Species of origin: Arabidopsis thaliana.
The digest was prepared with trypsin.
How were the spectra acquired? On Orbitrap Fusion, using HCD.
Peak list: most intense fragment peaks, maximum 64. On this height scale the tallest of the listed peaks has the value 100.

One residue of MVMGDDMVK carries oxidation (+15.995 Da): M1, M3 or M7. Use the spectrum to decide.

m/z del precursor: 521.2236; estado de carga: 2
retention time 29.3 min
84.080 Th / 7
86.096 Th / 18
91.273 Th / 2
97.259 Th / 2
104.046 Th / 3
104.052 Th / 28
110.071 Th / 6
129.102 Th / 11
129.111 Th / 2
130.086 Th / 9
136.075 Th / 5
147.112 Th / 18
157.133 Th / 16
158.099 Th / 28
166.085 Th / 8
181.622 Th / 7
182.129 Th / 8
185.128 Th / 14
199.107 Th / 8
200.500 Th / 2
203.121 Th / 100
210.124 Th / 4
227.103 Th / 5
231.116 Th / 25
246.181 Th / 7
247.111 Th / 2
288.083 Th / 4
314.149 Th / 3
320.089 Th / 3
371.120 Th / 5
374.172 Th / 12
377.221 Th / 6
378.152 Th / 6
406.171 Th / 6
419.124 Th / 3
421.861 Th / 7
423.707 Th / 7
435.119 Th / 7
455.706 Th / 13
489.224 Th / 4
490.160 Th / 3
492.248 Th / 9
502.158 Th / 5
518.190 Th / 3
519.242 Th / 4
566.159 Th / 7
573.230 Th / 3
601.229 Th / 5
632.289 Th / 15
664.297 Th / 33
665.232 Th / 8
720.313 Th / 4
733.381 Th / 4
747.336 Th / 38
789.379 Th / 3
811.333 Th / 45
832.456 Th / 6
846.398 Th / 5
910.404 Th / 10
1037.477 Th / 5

Compatible with b2 at 231.116, y8^2 at 455.706 and y7 at 811.333: M3. Not compatible: M1. Evidence: y4 at 492.248, y6 at 664.297 and b6 at 665.232. Fits M3. Does not fit M7. The site is M3, and the peptide is written MVM[+15.9949]GDDMVK.

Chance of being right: 99%
Matched peaks: 84.080 Imm-K-17, 104.052 Imm-M, 129.102 y1-18, 130.086 y1-17, 147.112 y1, 203.121 a2, 231.116 b2, 246.181 y2, 247.111 internal-VM[+15.9949], 288.083 internal-GDD, 320.089 internal-M[+15.9949]GD, 374.172 y7-64^2, 377.221 y3, 378.152 b3, 406.171 y7^2, 419.124 internal-GDDM, 423.707 y8-64^2, 435.119 internal-M[+15.9949]GDD, 455.706 y8^2, 489.224 prec-64^2, 492.248 y4, 601.229 b6-64, 664.297 y6, 665.232 b6, 747.336 y7-64, 811.333 y7, 846.398 y8-64, 910.404 y8